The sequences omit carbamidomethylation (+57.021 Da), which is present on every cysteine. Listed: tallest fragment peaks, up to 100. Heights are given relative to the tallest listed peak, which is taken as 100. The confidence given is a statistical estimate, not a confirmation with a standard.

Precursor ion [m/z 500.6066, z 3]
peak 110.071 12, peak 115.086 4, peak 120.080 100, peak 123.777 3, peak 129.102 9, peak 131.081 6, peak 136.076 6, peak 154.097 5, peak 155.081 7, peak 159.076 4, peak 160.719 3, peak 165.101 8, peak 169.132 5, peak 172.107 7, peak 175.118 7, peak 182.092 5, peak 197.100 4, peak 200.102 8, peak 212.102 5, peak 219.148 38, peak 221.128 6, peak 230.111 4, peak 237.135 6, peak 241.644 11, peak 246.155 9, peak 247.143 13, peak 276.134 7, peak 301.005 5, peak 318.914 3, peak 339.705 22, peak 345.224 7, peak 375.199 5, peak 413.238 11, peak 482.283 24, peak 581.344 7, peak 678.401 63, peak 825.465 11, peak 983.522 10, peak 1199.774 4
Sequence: VFQAAGTFPVHVAR
Confidence in the match: near certain
Could also be: none found
Elemental formula: C70H106N20O17; Calculated monoisotopic mass: 1498.8045 Da; Precursor mass error: -4.3 ppm; Explained intensity: 82%; Bond coverage: 9 of 13; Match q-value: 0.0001; Protein: Uncharacterized protein (NITMOv2_4842, A0A0K2GJS9); Observed mass: 1498.798 Da; Stretches of unproven order: V1-F2, A4-T7
Ion assignments: 175.118 -> y1 +R | 246.155 -> y2 +A | 345.224 -> y3 +V | 482.283 -> y4 +H | 241.644 -> y4^2 | 581.344 -> y5 +V | 678.401 -> y6 +P | 339.705 -> y6^2 | 825.465 -> y7 +F | 413.238 -> y7^2 | 247.143 -> b2 +VF | 375.199 -> b3 +Q | 219.148 -> a2 | 131.081 -> int GT-CO | 159.076 -> int GT | 172.107 -> int QA-CO | 200.102 -> int QA | 212.102 -> int AGT-H2O | 230.111 -> int AGT | 237.135 -> int VH | 276.134 -> int FQ | 110.071 -> imm. H | 120.080 -> imm. F

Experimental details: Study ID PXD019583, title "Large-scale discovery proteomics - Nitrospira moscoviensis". The biological material was derived from Nitrospira moscoviensis. Sample conditions: run type: fraction series; strain: M-1; genome: NZ_CP011801.1; material: cells; medium: NOB mineral salts medium with nitrite; setting: membrane bioreactor, steady state; extract: soluble protein fraction, high pH reversed-phase fractionated; fraction: high pH fraction 7. Enzyme: trypsin. MS used: Q Exactive.